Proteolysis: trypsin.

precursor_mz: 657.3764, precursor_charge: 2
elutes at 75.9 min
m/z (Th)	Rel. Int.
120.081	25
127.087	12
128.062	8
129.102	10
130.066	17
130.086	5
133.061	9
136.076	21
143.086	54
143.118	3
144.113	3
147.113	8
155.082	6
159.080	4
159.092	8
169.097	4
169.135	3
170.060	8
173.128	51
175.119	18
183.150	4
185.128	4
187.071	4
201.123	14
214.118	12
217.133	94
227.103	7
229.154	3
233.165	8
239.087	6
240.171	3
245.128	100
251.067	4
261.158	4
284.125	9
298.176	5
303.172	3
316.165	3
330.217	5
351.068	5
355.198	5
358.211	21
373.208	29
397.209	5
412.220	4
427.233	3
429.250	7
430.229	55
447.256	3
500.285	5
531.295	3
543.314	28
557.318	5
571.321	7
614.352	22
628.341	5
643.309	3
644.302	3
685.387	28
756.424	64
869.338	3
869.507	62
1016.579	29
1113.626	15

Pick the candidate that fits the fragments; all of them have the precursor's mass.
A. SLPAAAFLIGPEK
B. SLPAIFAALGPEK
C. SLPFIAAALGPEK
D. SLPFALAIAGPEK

Option C: SLPFIAAALGPEK.

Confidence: confident
Peaks accounted for: [(120.081, "immonium F"), (127.087, "internal GP-CO"), (129.102, "y_1-H2O"), (130.086, "y_1-NH3"), (147.113, "y_1"), (155.082, "internal GP"), (173.128, "a_2"), (185.128, "internal IA"), (201.123, "b_2"), (214.118, "internal AAA"), (217.133, "internal PF-CO"), (227.103, "internal PE"), (233.165, "internal FI-CO"), (245.128, "internal PF"), (261.158, "internal FI"), (284.125, "internal GPE"), (298.176, "b_3"), (355.198, "y_3-H2O"), (358.211, "internal LPF"), (373.208, "y_3"), (397.209, "internal LGPE"), (412.220, "y_4-H2O"), (427.233, "b_4-H2O"), (429.250, "internal PFIA"), (430.229, "y_4"), (500.285, "internal PFIAA"), (543.314, "y_5"), (557.318, "y_11++"), (571.321, "internal PFIAAA"), (614.352, "y_6"), (685.387, "y_7"), (756.424, "y_8"), (869.507, "y_9"), (1016.579, "y_10"), (1113.626, "y_11")]